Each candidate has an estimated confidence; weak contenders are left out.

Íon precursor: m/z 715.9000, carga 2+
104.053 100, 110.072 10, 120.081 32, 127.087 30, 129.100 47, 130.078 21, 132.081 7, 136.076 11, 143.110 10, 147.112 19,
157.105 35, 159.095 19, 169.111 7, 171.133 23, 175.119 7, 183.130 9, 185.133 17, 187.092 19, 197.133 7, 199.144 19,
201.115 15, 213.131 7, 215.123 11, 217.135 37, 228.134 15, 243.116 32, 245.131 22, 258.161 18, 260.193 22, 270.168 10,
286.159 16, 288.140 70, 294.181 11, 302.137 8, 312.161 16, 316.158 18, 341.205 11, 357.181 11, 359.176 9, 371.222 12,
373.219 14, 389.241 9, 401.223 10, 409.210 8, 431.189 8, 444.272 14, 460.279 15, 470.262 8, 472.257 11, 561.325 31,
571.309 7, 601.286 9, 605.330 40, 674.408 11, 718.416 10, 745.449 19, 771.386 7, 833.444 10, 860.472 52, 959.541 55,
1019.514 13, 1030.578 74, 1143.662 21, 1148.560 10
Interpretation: GVMLAVDAITAELK
Probability: 0.99
Modified residues: none
Bonds covered: 11 of 13
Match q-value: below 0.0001
Protein match: 60 kDa heat shock protein, mitochondrial (HSPD1, Q5ZL72)
Location: 143-156
Species: Gallus gallus
Stretches of unproven order: G1-M3
Fragment assignments:
* 104.05 = imm. M
* 1030.58 = y10
* 288.14 = b3
* 959.54 = y9
* 860.47 = y8
* 129.10 = a2
* 217.14 = int. ML-CO
* 561.33 = y5
* 245.13 = int. ML
* 260.19 = y2
* 1143.66 = y11
* 147.11 = y1
* 745.45 = y7
* 460.28 = y4
* 674.41 = y6
* 472.26 = b5
* 401.22 = b4
* 389.24 = y3
* 302.14 = int. TAE

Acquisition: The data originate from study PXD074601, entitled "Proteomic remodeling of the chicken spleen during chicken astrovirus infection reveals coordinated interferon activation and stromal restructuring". Sample source (organism): Gallus gallus. The study asks how chicken astrovirus infection, linked to white chick syndrome, changes the spleen proteome. Twenty-one-day-old specific-pathogen-free White Leghorn chickens were orally infected with the virus or given PBS, and spleens taken 4 days later were compared by label-free quantitative proteomics and integrated with earlier RNA-seq data. Sample conditions: strain: specific-pathogen-free White Leghorn; material: spleen; time: 4 days post-infection. Proteolysis: trypsin. Mass spectrometer used: Q Exactive.